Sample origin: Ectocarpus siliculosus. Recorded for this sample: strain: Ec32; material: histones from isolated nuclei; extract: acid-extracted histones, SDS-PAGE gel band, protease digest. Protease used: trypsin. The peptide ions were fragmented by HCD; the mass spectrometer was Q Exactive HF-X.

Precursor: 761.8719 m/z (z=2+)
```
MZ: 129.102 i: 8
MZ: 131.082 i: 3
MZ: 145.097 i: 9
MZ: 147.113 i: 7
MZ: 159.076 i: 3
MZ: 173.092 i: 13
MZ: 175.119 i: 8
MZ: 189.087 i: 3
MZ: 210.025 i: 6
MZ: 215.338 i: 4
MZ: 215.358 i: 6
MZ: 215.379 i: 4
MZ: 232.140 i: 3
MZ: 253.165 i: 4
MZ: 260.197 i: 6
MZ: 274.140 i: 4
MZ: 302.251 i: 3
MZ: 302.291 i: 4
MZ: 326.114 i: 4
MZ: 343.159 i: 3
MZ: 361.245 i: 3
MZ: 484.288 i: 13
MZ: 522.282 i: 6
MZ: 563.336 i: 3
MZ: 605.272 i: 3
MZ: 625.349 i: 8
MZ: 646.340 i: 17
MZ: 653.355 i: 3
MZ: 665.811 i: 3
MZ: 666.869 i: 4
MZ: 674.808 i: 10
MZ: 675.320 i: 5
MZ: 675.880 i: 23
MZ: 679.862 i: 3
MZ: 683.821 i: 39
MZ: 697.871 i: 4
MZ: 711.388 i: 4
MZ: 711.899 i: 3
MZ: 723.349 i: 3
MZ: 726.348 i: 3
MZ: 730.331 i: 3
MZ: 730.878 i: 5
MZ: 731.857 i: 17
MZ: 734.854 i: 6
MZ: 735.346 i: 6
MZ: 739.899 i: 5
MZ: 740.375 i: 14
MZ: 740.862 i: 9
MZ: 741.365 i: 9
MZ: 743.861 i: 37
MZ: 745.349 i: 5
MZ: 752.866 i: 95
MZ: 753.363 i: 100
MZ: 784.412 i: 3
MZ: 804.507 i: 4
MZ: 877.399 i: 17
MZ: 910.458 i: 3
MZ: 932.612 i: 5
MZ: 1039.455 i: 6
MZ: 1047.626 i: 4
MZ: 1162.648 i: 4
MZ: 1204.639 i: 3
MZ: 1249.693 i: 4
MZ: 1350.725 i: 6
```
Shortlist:
#1 IRVDYDDGGSGRGR (prob. 90%)
Theoretical neutral mass: 1521.7284 Da
Error: +0.5 ppm
Backbone bonds with an ion: 4 of 13
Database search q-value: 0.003
From protein: Similar to arginine/serine-rich splicing factor 7 (Esi_0638_0002, D7G5E4)
Organism: Ectocarpus siliculosus
Ions assigned:
y1 175.119
y2 232.140
y7 646.340
y10 1039.455
b4 484.288
b7 877.399
b13++ 674.808
b2-NH3 253.165
b6-NH3 745.349
b13-H2O++ 665.811
parent-H2O++ 752.866
parent-NH3++ 753.363
Looks chimeric with: TATSDDKKLTTTLK/2 at m/z 761.92, with y1 147.113, b2 173.092, y2 260.197, b3 274.140, y3 361.245, y5 563.336, y8 932.612, y11 1249.693